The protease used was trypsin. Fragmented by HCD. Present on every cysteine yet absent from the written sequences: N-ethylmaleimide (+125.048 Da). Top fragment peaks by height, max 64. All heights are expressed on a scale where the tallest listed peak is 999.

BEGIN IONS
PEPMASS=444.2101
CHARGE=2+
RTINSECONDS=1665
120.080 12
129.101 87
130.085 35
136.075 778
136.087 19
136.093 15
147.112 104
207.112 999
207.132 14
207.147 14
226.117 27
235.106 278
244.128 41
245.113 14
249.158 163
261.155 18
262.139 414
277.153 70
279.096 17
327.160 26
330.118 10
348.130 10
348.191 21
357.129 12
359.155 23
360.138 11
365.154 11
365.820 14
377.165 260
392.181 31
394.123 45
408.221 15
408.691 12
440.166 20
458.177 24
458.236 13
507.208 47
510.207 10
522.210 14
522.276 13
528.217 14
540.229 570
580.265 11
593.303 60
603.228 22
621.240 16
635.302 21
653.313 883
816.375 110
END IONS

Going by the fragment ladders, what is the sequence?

For the precursor at m/z 444.2101 in charge state 2+, the neutral mass is 886.406 Da.

y series, read from the C-terminus, beginning at water plus a proton (19.018):
y1 147.112: +128.094 = K
y2 262.139: +115.027 = D
y3 377.165: +115.026 = D
y4 540.229: +163.064 = Y
y5 653.313: +113.084 = L/I
y6 816.375: +163.062 = Y
Delta (MH+ - last y): 71.04 = A

Here is the b series, read from the N-terminus and starting from a proton (1.007):
b2 235.106: +234.099 = a gap that fits A + Y, or F + S, or H + P (order open)
b3 348.191: +113.085 = L/I

It matches AYIYDDK, which is 886.407 Da by calculation. These steps cannot tell L from I.

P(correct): 99%
Annotated peaks: 147.112 [y1], 262.139 [y2], 377.165 [y3], 540.229 [y4], 653.313 [y5], 327.160 [y5(2+)], 816.375 [y6], 408.691 [y6(2+)], 235.106 [b2], 348.191 [b3], 129.101 [y1-H2O], 130.085 [y1-NH3], 244.128 [y2-H2O], 245.113 [y2-NH3], 359.155 [y3-H2O], 360.138 [y3-NH3], 635.302 [y5-H2O], 207.112 [a2], 249.158 [int. YI-CO], 277.153 [int. YI], 279.096 [int. YD], 392.181 [int. IYD], 394.123 [int. YDD], 507.208 [int. IYDD], 136.075 [Imm-Y]